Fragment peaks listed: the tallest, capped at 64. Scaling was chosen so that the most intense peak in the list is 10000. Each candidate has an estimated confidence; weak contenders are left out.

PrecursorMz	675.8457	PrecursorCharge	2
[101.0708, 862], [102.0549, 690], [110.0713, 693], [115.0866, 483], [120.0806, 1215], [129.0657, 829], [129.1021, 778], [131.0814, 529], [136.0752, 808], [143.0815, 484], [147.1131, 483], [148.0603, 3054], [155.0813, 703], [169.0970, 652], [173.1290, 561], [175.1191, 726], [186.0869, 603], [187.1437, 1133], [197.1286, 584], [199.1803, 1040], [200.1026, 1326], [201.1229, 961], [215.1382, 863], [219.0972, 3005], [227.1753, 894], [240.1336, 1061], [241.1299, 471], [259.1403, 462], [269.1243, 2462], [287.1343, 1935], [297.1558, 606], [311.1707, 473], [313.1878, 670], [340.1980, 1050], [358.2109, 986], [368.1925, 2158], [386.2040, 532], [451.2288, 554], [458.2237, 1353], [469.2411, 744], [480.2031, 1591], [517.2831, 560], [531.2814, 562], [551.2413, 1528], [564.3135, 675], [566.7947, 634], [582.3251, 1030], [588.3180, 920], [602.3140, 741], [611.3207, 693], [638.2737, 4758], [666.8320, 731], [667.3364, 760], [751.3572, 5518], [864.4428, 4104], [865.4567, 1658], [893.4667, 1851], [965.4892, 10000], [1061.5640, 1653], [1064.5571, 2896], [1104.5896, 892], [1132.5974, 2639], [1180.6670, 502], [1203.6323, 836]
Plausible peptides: none found

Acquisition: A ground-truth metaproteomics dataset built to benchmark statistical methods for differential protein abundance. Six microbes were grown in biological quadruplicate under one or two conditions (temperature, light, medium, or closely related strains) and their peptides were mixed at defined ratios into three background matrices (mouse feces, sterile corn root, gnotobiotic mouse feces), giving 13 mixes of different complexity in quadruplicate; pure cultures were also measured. Proteolysis was carried out with trypsin. Fragmentation: HCD; instrument: Orbitrap Exploris 480.